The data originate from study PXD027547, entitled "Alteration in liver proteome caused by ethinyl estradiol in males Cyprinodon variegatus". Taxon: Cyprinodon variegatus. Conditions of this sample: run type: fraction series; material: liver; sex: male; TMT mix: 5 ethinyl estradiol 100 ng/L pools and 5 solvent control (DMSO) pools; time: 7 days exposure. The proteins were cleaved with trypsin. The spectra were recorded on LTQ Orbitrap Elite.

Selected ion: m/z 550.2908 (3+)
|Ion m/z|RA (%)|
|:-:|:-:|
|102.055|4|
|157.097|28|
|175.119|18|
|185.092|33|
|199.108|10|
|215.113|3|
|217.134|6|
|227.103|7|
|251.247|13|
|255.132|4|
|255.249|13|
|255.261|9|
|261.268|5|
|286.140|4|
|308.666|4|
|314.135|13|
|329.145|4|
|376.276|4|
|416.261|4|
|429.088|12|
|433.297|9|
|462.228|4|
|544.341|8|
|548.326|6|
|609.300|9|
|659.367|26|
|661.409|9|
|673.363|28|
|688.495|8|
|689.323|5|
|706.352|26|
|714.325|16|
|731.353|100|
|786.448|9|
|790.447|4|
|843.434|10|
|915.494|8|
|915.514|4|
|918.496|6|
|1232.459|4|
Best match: [+229.1629]-DRDDIVPFTGER (almost certain, 99%)
Modifications: a TMT 6/10/11-plex tag on the N-terminus
Calculated mass: 1647.8419 Da
Share of listed intensity explained: 39%
Species: Cyprinodon variegatus
Assigned peaks:
731.353 b4
706.352 y6
175.119 y1
714.325 b4-NH3
609.300 y5
918.496 y8
689.323 y6-NH3
308.666 b3++
462.228 y4
102.055 Imm-E